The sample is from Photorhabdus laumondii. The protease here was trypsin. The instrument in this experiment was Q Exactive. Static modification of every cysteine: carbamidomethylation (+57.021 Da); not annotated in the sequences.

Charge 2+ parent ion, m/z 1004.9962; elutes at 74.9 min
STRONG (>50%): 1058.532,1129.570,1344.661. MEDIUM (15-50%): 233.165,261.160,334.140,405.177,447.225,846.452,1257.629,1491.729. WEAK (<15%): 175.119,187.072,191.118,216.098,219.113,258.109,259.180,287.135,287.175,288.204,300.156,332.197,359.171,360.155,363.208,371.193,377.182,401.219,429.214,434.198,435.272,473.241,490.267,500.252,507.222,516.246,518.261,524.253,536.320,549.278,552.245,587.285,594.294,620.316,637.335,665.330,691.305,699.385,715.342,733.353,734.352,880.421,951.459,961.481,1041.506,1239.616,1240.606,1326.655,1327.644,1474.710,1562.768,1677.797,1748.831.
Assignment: LFADAFSQAPDFYTFIR [high]
Mods: none
Molecular formula: C97H133N21O26
Calculated mass: 2007.9731 Da
Precursor mass error: +2.4 ppm
Cleavages seen: 15 of 16
Protein match: Protein HflC (hflC, A0A6L9JP40)
Residues: 281-297
Organism: Photorhabdus laumondii
Neutral mass: 2007.978 Da
Peak identities: 175.119 [y1], 187.072 [int(AD)], 191.118 [int(FA-CO)], 216.098 [int(SQ)], 219.113 [int(FA)], 233.165 [a2], 258.109 [int(ADA)], 261.160 [b2], 287.135 [int(SQA)], 288.204 [y2], 332.197 [b3], 334.140 [int(FAD)], 360.155 [int(PDF)], 405.177 [int(FADA)], 429.214 [b4-H2O], 434.198 [int(AFSQ)], 435.272 [y3], 447.225 [b4], 490.267 [a5], 500.252 [b5-H2O], 518.261 [b5], 536.320 [y4], 620.316 [y10-H2O++], 637.335 [a6], 665.330 [b6], 699.385 [y5], 734.352 [b7-H2O], 846.452 [y6], 880.421 [b8], 951.459 [b9], 961.481 [y7], 1041.506 [y8-NH3], 1058.532 [y8], 1129.570 [y9], 1239.616 [y10-H2O], 1240.606 [y10-NH3], 1257.629 [y10], 1326.655 [y11-H2O], 1327.644 [y11-NH3], 1344.661 [y11], 1474.710 [y12-NH3], 1491.729 [y12], 1562.768 [y13], 1677.797 [y14], 1748.831 [y15]